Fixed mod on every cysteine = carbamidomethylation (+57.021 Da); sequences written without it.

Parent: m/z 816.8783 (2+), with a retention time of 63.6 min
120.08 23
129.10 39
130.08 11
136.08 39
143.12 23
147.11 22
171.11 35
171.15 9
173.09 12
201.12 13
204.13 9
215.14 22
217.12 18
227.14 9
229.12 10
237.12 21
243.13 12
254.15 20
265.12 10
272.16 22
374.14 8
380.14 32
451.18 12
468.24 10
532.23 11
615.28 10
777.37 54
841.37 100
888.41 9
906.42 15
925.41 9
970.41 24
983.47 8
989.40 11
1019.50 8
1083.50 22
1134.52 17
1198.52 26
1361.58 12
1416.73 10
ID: VATYDLQ(deam)PEM(ox)SAYK
Confidence: 0.99
Modifications: deamidation on Q7 and oxidation on M10; Chemical formula: C72H109N15O26S; Calculated monoisotopic mass: 1631.7389 Da; Precursor mass error: +1.9 ppm; Share of listed intensity explained: 84%; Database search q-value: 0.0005; Measured neutral mass: 1631.742 Da; Residues the ladder does not order: V1-A2, P8-E9, S11-Y13
Fragment ions: 147.11 (y1) | 468.24 (y4) | 615.28 (y5) | 841.37 (y7) | 970.41 (y8) | 1083.50 (y9) | 1198.52 (y10) | 1361.58 (y11) | 171.11 (b2) | 272.16 (b3) | 129.10 (y1-18) | 130.08 (y1-17) | 777.37 (y7-64) | 906.42 (y8-64) | 1019.50 (y9-64) | 1134.52 (y10-64) | 254.15 (b3-18) | 143.12 (a2) | 173.09 (int(AT)) | 201.12 (int(DL-28)) | 215.14 (int(LQ(deam)-28)) | 229.12 (int(DL)) | 237.12 (int(TY-28)) | 243.13 (int(LQ(deam))) | 265.12 (int(TY)) | 374.14 (int(PEM(ox))) | 380.14 (int(TYD)) | 451.18 (int(ATYD)) | 136.08 (imm(Y))

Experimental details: For digestion, trypsin was used. Mass spectrometer: Q Exactive Plus. Fragmentation method: HCD.